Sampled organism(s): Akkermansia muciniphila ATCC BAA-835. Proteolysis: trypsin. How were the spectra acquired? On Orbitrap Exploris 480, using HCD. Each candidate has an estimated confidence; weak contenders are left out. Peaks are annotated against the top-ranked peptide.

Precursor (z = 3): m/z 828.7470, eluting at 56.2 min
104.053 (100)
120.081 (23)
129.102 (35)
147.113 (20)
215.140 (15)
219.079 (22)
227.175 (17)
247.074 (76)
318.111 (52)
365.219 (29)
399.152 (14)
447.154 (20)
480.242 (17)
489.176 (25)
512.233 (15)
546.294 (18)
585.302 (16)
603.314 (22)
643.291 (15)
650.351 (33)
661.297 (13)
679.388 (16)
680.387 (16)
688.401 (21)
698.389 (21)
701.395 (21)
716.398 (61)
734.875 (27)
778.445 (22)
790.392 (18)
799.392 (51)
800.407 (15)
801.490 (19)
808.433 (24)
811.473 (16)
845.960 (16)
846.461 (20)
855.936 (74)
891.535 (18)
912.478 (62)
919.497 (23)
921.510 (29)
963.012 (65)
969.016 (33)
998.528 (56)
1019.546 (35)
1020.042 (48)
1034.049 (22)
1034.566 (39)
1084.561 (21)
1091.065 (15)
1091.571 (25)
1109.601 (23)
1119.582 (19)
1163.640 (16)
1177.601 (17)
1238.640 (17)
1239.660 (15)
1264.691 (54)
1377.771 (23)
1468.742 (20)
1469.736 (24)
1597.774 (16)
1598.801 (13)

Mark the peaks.
147.113 = y1; 365.219 = y3; 480.242 = y4; 650.351 = y6; 778.445 = y7; 891.535 = y8; 1109.601 = y10; 1238.640 = y11; 1468.742 = y13; 734.875 = y13++; 1597.774 = y14; 799.392 = y14++; 855.936 = y15++; 912.478 = y16++; 969.016 = y17++; 1019.546 = y18++; 1119.582 = y20++; 247.074 = b2; 318.111 = b3; 447.154 = b4; 129.102 = y1-H2O; 546.294 = y10-H2O++; 790.392 = y14-H2O++; 219.079 = a2; 215.140 = internal-TL; 227.175 = internal-LL; 104.053 = imm. M; 120.081 = imm. F; 1020.042 = y18++ isotope; 1469.736 = y13 isotope

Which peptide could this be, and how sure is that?
MDAETLLLETEESMLKAVDFAK, probability 99%